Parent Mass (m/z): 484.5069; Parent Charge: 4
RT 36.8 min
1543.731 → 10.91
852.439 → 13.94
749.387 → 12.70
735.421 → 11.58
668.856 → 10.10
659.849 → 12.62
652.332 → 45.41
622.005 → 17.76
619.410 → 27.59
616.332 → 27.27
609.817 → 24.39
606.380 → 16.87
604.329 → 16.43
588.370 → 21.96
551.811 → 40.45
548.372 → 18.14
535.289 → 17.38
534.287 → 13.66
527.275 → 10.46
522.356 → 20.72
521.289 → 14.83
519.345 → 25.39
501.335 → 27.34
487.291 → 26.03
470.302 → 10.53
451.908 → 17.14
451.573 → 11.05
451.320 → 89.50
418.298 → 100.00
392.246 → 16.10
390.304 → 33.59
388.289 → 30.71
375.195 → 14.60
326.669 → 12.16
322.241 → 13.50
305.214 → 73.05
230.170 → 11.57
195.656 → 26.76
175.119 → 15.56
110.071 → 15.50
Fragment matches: y1 at 451.32 | y2 at 522.36 | y3 at 619.41 | b1 at 418.30 | b2 at 519.35 | b3 at 606.38 | b4 at 735.42 | y6-H3PO4++ at 487.29 | y6-H2O++ at 527.28 | y7-H3PO4++ at 551.81 | y8-H3PO4++ at 616.33 | y9-H3PO4++ at 659.85 | b2-H2O at 501.34 | b3-H2O at 588.37 | b8-H3PO4++ at 609.82 | a1 at 390.30 | tag ion at 305.21
Potential peptides: {"(+304.21)-ITSEEERS(+79.97)PAK(+304.21)": "99%"}
Modified residues: a TMTpro tag on the N-terminus, phosphorylation on S8 and a TMTpro tag on K11 | Calculated mass: 1934.0007 Da | Error: -1.1 ppm | Intensity explained: 60% | Bonds covered: 7 of 10 | Source protein: TP53-binding protein 1 (TP53BP1, Q12888) | Residues: 1671-1681 | Species: Homo sapiens | Precursor neutral mass: 1933.998 Da | Peptide ends: one end was not made by the enzyme

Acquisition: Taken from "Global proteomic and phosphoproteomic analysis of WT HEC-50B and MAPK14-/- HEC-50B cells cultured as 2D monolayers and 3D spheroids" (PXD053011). Sample species: Homo sapiens. The sample: strain: HEC-50B; material: cells; time: 12 days culture; extract: phosphopeptides (Fe-NTA enrichment); mixed conditions: wild type and MAPK14 knockout, 2D monolayer and 3D spheroid; fraction: 1. Peptides were produced with trypsin as the protease. The instrument was Orbitrap Exploris 480, and the fragmentation method was HCD.